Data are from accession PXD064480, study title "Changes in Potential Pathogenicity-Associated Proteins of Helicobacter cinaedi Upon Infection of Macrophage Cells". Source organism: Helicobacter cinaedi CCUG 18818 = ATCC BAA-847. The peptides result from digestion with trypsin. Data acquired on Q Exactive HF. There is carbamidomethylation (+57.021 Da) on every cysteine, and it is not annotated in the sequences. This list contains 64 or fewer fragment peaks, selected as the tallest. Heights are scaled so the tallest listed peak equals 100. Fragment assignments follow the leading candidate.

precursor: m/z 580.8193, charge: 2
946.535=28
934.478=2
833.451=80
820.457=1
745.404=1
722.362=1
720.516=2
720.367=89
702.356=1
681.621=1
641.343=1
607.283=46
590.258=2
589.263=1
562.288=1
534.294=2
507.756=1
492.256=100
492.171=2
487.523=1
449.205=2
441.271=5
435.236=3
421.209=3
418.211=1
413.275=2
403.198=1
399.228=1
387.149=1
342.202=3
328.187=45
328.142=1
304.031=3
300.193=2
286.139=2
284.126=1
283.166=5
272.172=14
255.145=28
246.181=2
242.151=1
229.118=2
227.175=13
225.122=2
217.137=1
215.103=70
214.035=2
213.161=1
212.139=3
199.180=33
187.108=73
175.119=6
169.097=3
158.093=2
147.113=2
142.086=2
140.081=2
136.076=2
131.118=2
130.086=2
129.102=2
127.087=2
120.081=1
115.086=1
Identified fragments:
  175.119 y1
  272.172 y2
  435.236 y3
  492.256 y4
  607.283 y5
  720.367 y6
  833.451 y7
  946.535 y8
  215.103 b2
  328.187 b3
  441.271 b4
  158.093 y1-NH3
  255.145 y2-NH3
  418.211 y3-NH3
  590.258 y5-NH3
  702.356 y6-H2O
  187.108 a2
  300.193 a3
  413.275 a4
  199.180 int(II-CO)
  213.161 int(VI)
  227.175 int(II)
  229.118 int(ID)
  286.139 int(IDG)
  342.202 int(IID)
  449.205 int(IDGY)
  136.076 Imm-Y
Rank 1: DVIIIDGYPR
Estimated confidence: confident, 99%
Modified residues: none | Elemental formula: C53H85N13O16 | Calculated monoisotopic mass: 1159.6237 Da | Precursor mass error: +0.3 ppm | Matched intensity: 91% | Backbone bonds with an ion: 8 of 9 | Residues the ladder does not order: D1-V2